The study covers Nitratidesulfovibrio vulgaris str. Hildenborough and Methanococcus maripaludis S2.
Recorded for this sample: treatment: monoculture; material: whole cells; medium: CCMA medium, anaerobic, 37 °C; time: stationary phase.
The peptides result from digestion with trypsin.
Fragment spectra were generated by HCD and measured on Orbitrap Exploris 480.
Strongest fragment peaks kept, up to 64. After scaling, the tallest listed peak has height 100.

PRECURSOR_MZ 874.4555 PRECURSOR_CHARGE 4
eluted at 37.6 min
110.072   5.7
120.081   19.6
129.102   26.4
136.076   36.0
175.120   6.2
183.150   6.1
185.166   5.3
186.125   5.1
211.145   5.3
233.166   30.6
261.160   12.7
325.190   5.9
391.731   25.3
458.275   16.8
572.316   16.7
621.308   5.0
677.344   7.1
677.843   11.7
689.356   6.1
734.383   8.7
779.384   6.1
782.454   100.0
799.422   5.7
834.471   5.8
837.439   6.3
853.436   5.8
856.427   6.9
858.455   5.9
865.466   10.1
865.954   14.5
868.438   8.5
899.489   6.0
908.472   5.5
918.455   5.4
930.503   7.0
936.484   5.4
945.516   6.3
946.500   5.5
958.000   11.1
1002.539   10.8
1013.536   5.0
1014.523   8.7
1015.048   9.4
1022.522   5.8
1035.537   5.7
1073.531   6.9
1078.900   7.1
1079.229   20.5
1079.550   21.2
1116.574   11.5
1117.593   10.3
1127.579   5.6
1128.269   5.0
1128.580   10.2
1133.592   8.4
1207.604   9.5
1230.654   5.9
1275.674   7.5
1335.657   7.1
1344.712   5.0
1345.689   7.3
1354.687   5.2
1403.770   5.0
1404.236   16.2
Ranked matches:
- IFN[+0.9840]GAGKPLDGGPEIIAEEKLDINGYPLNPVSR: 0.55
- IFNGAGKPLDGGPEIIAEEKLDIN[+0.9840]GYPLNPVSR: 0.10
The peaks do not settle the modification site.
Neutral mass: 3493.793 Da
Annotation (best match): 120.081 = immonium F, 136.076 = immonium Y, 175.120 = y1, 183.150 = PL-CO internal, 186.125 = GK internal, 211.145 = PL internal, 233.166 = a2, 261.160 = b2, 325.190 = PLN internal, 391.731 = y7^2, 458.275 = y4, 572.316 = y5, 677.843 = b14^2, 689.356 = b7, 734.383 = b15^2, 782.454 = y7, 899.489 = b9, 945.516 = y8, 958.000 = y17^2, 1002.539 = y9, 1014.523 = b10, 1078.900 = y31^3, 1079.229 = y31^3 iso1, 1116.574 = y10, 1128.580 = b12, 1133.592 = b22^2, 1207.604 = b13-H2O, 1275.674 = b25^2, 1344.712 = y12, 1354.687 = b14